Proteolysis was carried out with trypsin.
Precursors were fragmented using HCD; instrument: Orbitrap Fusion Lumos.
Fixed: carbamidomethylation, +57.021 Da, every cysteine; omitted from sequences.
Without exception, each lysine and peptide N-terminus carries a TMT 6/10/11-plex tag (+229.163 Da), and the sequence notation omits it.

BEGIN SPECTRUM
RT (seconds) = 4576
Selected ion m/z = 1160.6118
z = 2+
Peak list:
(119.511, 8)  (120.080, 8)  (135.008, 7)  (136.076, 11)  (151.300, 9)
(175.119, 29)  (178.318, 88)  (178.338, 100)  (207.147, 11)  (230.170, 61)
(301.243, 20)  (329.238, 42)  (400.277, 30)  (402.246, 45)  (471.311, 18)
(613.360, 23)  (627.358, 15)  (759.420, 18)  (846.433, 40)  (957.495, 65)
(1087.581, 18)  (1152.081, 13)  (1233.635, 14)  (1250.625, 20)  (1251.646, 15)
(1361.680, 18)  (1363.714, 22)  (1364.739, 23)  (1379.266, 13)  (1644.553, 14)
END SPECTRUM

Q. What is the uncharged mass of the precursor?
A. From (m/z − 1.00728) × 2 we get 2319.209 Da.

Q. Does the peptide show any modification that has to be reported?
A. The answer is no.

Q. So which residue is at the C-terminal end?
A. Arginine, symbol R.

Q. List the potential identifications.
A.
* VAASCGAIQYIPTELDQVR, 0.99

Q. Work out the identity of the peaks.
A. 136.076 = imm Y, 175.119 = y1+, 230.170 = cleaved tag, 301.243 = a1+, 329.238 = b1+, 400.277 = b2+, 402.246 = y3+, 471.311 = b3+, 846.433 = b7+, 957.495 = y8+, 1087.581 = b9+, 1152.081 = p-NH3++, 1233.635 = y10+, 1250.625 = b10+, 1361.680 = y11+, 1363.714 = b11+

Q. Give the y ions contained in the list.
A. y1, y3, y8, y10 and y11.